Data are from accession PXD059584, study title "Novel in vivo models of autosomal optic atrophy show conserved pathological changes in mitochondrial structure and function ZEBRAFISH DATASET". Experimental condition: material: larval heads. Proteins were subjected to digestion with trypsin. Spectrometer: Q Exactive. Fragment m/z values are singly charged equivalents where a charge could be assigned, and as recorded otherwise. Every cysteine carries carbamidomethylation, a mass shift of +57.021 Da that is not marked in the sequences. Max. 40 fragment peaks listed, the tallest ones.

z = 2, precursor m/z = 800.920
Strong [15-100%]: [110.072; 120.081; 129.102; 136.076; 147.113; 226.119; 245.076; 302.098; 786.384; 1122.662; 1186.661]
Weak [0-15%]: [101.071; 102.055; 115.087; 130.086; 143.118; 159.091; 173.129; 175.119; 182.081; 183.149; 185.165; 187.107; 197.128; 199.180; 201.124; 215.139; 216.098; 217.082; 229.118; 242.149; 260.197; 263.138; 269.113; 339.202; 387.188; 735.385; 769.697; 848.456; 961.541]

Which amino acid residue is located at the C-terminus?
R, arginine.

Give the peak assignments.
y11 at 1186.66; b3 at 302.10; y11-CH4SO at 1122.66; b2 at 245.08; imm(E) at 102.06; imm(Q) at 101.07; y8 at 848.46; int. IPQ at 339.20; y1 at 175.12; y9 at 961.54; int. TGG at 216.10; a2 at 217.08; y7 at 735.39

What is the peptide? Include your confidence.
DEGIPQILM[Oxidation]VVTGGR (very high)

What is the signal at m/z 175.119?
The annotation at m/z 175.119 is y1, which stands for the last residue (R), charge 1+.

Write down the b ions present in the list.
b2 and b3.

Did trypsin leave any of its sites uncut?
No, none.

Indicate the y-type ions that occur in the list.
y1, y7, y8, y9 and y11.